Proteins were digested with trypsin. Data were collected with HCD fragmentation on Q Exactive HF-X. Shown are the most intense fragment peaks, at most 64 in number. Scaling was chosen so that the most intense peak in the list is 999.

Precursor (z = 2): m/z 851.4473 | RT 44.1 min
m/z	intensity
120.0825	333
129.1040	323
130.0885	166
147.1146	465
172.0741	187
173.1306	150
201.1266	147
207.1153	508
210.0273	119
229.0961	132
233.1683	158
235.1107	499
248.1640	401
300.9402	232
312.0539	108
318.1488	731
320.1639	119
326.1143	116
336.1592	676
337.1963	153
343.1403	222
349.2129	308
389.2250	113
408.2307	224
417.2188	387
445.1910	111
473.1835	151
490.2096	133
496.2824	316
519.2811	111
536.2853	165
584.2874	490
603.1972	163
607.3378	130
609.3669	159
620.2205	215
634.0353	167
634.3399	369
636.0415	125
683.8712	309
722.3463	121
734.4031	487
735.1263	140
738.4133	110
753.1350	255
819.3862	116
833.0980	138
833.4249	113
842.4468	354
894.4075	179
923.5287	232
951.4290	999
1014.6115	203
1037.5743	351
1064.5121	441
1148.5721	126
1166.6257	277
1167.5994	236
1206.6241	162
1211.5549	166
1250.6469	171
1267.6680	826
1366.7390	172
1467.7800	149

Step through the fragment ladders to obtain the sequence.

The precursor m/z of 851.4473 at charge 2+ translates to a neutral mass of 1700.880 Da.

The y series goes from the C-terminus, and its starting value is water plus a proton (19.018):
y1 147.1146: +128.0968 = K
y2 248.1640: +101.0494 = T
y3 349.2129: +101.0489 = T
y4 496.2824: +147.0695 = F
y5 609.3669: +113.0845 = L/I
y6 738.4133: +129.0464 = E
y8 923.5287: +185.1154 = a gap (could be G + K, in either order)
y9 1037.5743: +114.0456 = N
y10 1166.6257: +129.0514 = E
y11 1267.6680: +101.0423 = T
y12 1366.7390: +99.0710 = V
y13 1467.7800: +101.0410 = T
The whole peptide (MH+) lies 234.11 above the last y ion, matching a gap (could be A + Y, or F + S, or H + P, in either order)

b-ion ladder, read starting at the N-terminus, from a single proton (1.007):
b2 235.1107: +234.1034 = a gap (could be A + Y, or F + S, or H + P, in either order)
b3 336.1592: +101.0485 = T

The steps fix [234.1034 Da]TVTEN[185.1154 Da]ELFTTK, where a mass stands for residues that they leave open. L stands for leucine or isoleucine, which have the same mass.

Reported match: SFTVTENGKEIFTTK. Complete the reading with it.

234.1034 Da is SF, whose residues add up to 234.100.
185.1154 Da is GK, whose residues add up to 185.116.
The peptide's calculated mass is 1700.862 Da.

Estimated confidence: confident
Identified fragments: 147.11 (y1) | 248.16 (y2) | 349.21 (y3) | 496.28 (y4) | 609.37 (y5) | 738.41 (y6) | 923.53 (y8) | 1037.57 (y9) | 1166.63 (y10) | 1267.67 (y11) | 634.34 (y11^2) | 1366.74 (y12) | 683.87 (y12^2) | 1467.78 (y13) | 734.40 (y13^2) | 235.11 (b2) | 336.16 (b3) | 1206.62 (b11) | 129.10 (y1-18) | 130.09 (y1-17) | 1250.65 (y11-17) | 318.15 (b3-18) | 417.22 (b4-18) | 207.12 (a2) | 842.45 (precursor-18^2) | 172.07 (NG internal) | 173.13 (TV-28 internal) | 201.13 (TV internal) | 120.08 (imm F)